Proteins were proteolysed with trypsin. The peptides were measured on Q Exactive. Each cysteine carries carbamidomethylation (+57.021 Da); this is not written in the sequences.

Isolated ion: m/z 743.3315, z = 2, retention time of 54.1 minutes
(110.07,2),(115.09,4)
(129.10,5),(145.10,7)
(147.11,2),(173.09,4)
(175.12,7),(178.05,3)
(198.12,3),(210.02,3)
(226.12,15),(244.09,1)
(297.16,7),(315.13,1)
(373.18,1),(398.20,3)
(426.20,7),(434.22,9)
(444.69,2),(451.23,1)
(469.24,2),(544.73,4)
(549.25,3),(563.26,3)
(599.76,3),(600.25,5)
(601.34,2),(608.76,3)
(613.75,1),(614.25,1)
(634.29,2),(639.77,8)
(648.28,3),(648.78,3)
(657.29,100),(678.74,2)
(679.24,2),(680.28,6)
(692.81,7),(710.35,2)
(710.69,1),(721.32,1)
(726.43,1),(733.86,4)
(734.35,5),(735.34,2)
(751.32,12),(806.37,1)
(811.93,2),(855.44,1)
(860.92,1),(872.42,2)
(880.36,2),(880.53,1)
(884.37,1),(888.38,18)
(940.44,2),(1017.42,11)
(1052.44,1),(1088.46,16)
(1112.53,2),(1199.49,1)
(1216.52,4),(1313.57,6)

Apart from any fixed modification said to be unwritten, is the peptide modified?
Modifications to report: none.

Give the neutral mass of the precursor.
From (m/z − 1.00728) × 2 we get 1484.648 Da.

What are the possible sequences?
TAPQAEHAMDCVR
Confidence: 99%

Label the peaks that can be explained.
y1 175.12, y3 434.22, y4 549.25, y5 680.28, y6 751.32, y7 888.38, y7^2 444.69, y8 1017.42, y9 1088.46, y9^2 544.73, y10 1216.52, y10^2 608.76, y11 1313.57, y11^2 657.29, y12^2 692.81, b2 173.09, b4 398.20, b5 469.24, b7 735.34, b8 806.37, b10 1052.44, y10-NH3 1199.49, y10-H2O^2 599.76, y10-NH3^2 600.25, y11-H2O^2 648.28, y11-NH3^2 648.78, b5-H2O 451.23, a2 145.10, internal PQ-CO 198.12, internal PQ 226.12, internal APQ 297.16, internal PQAE 426.20, internal PQAEH 563.26, internal PQAEHA 634.29, H immonium 110.07

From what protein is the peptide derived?
Clustered mitochondria protein homolog (CLUH, O75153, Homo sapiens), residues 323 to 335; it is shared, with other genes numbering 1.